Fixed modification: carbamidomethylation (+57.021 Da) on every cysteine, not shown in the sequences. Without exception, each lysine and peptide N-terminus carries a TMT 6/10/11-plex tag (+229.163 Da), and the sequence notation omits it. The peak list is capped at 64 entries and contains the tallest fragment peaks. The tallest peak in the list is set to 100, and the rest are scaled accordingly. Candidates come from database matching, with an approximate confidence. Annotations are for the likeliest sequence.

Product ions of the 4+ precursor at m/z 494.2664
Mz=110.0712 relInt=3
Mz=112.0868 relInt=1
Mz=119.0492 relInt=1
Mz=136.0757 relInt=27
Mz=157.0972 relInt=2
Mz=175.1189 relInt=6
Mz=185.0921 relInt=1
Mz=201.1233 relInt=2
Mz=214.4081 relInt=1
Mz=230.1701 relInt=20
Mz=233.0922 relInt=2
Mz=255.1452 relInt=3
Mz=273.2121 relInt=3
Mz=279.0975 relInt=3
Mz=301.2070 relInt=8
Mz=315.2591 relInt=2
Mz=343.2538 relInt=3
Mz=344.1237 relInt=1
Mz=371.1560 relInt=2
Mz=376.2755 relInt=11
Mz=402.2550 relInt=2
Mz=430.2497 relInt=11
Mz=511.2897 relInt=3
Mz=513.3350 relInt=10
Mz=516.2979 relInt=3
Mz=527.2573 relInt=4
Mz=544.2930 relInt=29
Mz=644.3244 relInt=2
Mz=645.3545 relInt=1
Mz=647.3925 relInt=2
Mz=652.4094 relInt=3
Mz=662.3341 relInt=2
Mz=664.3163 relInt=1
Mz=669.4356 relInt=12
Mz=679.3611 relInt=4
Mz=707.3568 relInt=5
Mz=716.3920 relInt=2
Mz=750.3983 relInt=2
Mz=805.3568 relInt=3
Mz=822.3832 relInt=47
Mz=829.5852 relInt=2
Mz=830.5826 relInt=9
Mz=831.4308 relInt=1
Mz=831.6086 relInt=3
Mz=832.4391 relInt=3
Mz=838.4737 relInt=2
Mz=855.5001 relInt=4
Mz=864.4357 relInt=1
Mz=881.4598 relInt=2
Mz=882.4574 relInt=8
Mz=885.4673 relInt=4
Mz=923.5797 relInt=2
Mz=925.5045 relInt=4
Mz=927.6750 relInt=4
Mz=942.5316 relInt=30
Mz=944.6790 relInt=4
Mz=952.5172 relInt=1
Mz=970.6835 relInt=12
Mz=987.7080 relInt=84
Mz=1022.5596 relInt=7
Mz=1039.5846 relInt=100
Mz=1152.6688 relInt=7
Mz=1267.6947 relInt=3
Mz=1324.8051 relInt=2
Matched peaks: y(1) +K 376.2755; y(2) +H 513.3350; y(3) +R 669.4356; y(5) +AD 855.5001; y(6) +S 942.5316; y(7) +P 1039.5846; y(8) +I 1152.6688; y(9) +D 1267.6947; b(1) +A 301.2070; b(2) +E 430.2497; b(3) +N 544.2930; b(4) +Y 707.3568; b(5) +D 822.3832; y(3)-NH3 652.4094; y(5)-NH3 838.4737; y(6)-NH3 925.5045; y(7)-NH3 1022.5596; y(7)-H2O++ 511.2897; b(5)-NH3 805.3568; a(1) 273.2121; a(2) 402.2550; a(3) 516.2979; a(4) 679.3611; internal PS-CO 157.0972; internal PS 185.0921; internal YD 279.0975; internal PSAD 371.1560; internal PSADR 527.2573; internal PSADRH 664.3163; immonium H 110.0712; immonium R-NH3 112.0868; immonium Y 136.0757; cleaved tag 230.1701
Suggested sequence: AENYDIPSADRHK
Certainty: 0.99
PTMs: only the fixed ones; Bonds covered: 11 of 12; Protein's organism: Homo sapiens; Order not fixed by the main ion series: A9-D10

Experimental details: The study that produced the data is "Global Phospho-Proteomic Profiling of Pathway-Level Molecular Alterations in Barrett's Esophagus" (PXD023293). This one is from Homo sapiens. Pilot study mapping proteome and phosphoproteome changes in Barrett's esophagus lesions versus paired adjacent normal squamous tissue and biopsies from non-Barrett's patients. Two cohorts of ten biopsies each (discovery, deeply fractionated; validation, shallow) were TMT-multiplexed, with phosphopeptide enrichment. Experimental condition: material: esophageal biopsy; multiplexed: Barrett's esophagus, paired adjacent normal and non-Barrett's control biopsies. Enzyme used for proteolysis: trypsin. Data were collected on Q Exactive HF-X. Where isotope peaks gave a fragment's charge, it was converted to its singly charged m/z.